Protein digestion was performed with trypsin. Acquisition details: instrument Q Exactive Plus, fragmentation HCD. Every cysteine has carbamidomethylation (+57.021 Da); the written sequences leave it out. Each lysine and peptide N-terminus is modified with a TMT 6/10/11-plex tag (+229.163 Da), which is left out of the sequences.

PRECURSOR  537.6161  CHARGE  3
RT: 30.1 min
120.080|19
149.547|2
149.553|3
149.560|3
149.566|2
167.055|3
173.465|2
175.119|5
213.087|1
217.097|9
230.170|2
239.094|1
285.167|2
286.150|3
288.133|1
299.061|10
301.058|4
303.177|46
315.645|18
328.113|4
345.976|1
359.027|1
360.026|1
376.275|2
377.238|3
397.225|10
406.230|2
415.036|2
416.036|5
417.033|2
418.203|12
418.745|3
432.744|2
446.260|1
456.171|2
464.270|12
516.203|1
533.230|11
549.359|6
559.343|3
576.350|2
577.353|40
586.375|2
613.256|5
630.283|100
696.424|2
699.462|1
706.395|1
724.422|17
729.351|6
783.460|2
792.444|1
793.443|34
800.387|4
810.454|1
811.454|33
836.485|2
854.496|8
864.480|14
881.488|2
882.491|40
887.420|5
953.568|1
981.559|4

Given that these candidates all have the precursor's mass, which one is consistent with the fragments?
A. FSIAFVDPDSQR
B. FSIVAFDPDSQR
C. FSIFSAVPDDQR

C, namely FSIFSAVPDDQR. Matches (b and y ions) = 5 for A, 5 for B and 16 for C.

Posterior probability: 99%
Peak assignments:
m/z 120.080: F immonium
m/z 175.119: y1
m/z 213.087: internal-PD
m/z 230.170: intact tag
m/z 285.167: y2-H2O
m/z 286.150: y2-NH3
m/z 303.177: y2
m/z 315.645: y5 2+
m/z 328.113: internal-PDD
m/z 377.238: b1
m/z 418.203: y3
m/z 446.260: b2-H2O
m/z 456.171: internal-PDDQ
m/z 464.270: b2
m/z 516.203: y4-NH3
m/z 533.230: y4
m/z 549.359: a3
m/z 559.343: b3-H2O
m/z 577.353: b3
m/z 613.256: y5-NH3
m/z 630.283: y5
m/z 696.424: a4
m/z 724.422: b4
m/z 729.351: y6
m/z 783.460: a5
m/z 793.443: b5-H2O
m/z 800.387: y7
m/z 811.454: b5
m/z 854.496: a6
m/z 864.480: b6-H2O
m/z 882.491: b6
m/z 887.420: y8
m/z 953.568: a7
m/z 981.559: b7